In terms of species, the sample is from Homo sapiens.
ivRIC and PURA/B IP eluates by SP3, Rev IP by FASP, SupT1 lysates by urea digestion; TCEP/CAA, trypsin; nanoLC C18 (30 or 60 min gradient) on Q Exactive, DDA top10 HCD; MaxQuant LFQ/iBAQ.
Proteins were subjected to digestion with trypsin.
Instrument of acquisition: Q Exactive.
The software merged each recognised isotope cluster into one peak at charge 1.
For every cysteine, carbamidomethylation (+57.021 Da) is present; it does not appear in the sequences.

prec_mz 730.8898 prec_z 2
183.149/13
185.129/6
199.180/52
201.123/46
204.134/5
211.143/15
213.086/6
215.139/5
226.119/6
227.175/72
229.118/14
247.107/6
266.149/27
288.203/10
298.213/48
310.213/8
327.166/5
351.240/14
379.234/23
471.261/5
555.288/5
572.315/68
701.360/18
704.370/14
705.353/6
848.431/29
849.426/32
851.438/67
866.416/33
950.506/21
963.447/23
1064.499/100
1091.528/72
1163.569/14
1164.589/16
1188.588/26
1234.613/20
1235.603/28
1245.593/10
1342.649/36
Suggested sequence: ILAVTDFEPTQAR (prob. 99%)
Mods: none
Elemental formula: C65H105N17O21
Theoretical neutral mass: 1459.7671 Da
Mass error: -1.4 ppm
Share of listed intensity explained: 49%
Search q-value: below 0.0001
Source protein: Endoplasmic reticulum aminopeptidase 2 (ERAP2, Q6P179)
Residues: 193-205
Species: Homo sapiens
Stretches of unproven order: P9-R13
Fragment annotation:
- 185.129: int(LA)
- 199.180: a2
- 201.123: int(VT)
- 227.175: b2
- 298.213: b3
- 327.166: int(PTQ)
- 555.288: y5-NH3
- 572.315: y5
- 701.360: y6
- 848.431: y7
- 963.447: y8
- 1064.499: y9
- 1163.569: y10
- 1234.613: y11